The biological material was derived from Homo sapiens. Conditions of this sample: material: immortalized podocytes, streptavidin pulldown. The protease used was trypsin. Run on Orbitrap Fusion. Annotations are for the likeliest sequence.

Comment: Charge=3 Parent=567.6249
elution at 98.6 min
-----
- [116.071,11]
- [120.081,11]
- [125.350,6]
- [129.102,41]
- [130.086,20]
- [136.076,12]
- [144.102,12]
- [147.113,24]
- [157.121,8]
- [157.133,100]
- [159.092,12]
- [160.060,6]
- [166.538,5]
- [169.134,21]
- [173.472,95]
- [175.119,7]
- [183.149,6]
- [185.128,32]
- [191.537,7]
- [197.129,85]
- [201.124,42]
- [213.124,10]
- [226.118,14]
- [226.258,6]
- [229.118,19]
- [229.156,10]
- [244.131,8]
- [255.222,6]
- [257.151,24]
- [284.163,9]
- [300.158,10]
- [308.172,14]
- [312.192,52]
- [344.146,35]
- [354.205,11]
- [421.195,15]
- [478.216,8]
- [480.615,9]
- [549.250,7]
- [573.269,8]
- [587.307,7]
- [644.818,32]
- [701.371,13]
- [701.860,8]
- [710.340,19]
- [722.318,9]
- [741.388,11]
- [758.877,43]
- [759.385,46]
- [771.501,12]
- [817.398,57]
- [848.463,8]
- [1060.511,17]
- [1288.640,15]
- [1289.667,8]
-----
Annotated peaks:
* 147.113 = y1
* 478.216 = y4
* 549.250 = y5
* 759.385 = y7
* 1060.511 = y9
* 587.307 = y10^2+
* 1288.640 = y11
* 644.818 = y11^2+
* 701.371 = y12^2+
* 758.877 = y13^2+
* 185.128 = b2
* 300.158 = b3
* 129.102 = y1-H2O
* 130.086 = y1-NH3
* 741.388 = y7-H2O
* 157.133 = a2
* 344.146 = internal-DID
Rank 1: ALDIDLDK[Carboxymethyl]PLADSEK (0.70)